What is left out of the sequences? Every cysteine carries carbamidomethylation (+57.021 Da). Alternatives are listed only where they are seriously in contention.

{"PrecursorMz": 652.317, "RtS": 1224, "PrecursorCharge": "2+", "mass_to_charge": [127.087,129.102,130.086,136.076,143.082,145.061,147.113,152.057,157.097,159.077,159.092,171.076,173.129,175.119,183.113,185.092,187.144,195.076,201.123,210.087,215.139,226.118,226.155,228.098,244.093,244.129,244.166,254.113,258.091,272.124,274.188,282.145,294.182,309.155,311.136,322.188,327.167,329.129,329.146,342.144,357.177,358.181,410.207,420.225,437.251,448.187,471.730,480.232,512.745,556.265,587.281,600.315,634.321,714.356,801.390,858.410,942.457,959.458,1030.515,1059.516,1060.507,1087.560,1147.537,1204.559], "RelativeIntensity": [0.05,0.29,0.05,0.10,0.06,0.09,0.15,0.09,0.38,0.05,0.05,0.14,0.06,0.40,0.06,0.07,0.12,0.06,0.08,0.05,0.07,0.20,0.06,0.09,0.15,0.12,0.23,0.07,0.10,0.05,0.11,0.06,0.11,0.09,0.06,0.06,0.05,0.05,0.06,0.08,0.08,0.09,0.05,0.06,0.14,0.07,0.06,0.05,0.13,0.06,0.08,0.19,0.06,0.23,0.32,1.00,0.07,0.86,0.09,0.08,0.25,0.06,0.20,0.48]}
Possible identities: {"VGSTTGSNYYVR": 0.99}
Modified residues: none; Protein: 26S proteasome regulatory subunit 6B (PSMC4, P43686); Position in protein: 103-114; Protein's organism: Homo sapiens; Residues the ladder does not order: none
Fragment ions: y1 (175.119), y2 (274.188), y3 (437.251), y4 (600.315), y5 (714.356), y6 (801.390), y7 (858.410), y8 (959.458), y8++ (480.232), y9 (1060.507), y10 (1147.537), y11 (1204.559), b2 (157.097), b3 (244.129), y3-NH3 (420.225), b3-H2O (226.118), b4-H2O (327.167), a2 (129.102), int. GS (145.061), int. TG (159.077), imm Y (136.076)

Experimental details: The sample analysed here came from Homo sapiens. Sample conditions: clinical group: histologically normal; time: adult; material: monocytes; extract: basic reversed-phase peptide fractionation; method: basic reversed-phase fractionation, LTQ Orbitrap Elite; fraction: 21. The data were collected using HCD fragmentation.